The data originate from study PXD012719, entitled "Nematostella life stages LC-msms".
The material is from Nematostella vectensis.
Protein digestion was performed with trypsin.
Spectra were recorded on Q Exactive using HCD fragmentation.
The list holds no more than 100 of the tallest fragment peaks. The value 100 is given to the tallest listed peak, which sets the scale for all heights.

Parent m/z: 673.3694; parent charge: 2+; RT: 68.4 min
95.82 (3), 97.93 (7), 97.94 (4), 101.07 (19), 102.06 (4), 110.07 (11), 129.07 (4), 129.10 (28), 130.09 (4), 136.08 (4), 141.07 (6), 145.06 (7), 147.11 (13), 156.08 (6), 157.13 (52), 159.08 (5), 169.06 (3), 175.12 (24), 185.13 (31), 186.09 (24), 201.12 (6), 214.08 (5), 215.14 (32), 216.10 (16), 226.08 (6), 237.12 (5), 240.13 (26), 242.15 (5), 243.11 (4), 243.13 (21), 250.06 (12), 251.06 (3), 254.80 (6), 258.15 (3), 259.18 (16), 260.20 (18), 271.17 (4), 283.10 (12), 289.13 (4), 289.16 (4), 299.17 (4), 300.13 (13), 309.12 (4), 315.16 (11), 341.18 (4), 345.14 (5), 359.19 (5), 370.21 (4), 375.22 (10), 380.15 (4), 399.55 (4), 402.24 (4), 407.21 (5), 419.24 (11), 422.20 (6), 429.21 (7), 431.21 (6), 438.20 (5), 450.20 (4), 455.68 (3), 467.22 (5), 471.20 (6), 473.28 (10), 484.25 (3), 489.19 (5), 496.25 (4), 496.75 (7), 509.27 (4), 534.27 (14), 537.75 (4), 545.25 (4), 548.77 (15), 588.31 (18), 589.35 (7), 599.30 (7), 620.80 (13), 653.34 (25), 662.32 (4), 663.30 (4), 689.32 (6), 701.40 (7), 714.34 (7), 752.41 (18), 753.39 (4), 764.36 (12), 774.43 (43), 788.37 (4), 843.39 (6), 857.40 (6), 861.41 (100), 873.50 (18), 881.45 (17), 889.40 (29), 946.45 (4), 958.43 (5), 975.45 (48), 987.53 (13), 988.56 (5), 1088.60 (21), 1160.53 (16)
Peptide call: GTVTNVGQTIDIK [confident, 99%]
Formula: C57H100N16O21
Theoretical neutral mass: 1344.7249 Da
Neutral mass: 1344.724 Da
Residues whose order the peaks leave open: G1-T2, G7-Q8, T9-I10
Ions assigned:
147.11  y1+
260.20  y2+
375.22  y3+
589.35  y5+
774.43  y7+
873.50  y8+
987.53  y9+
1088.60  y10+
159.08  b2+
258.15  b3+
359.19  b4+
129.10  y1-H2O+
130.09  y1-NH3+
141.07  b2-H2O+
240.13  b3-H2O+
341.18  b4-H2O+
101.07  immonium Q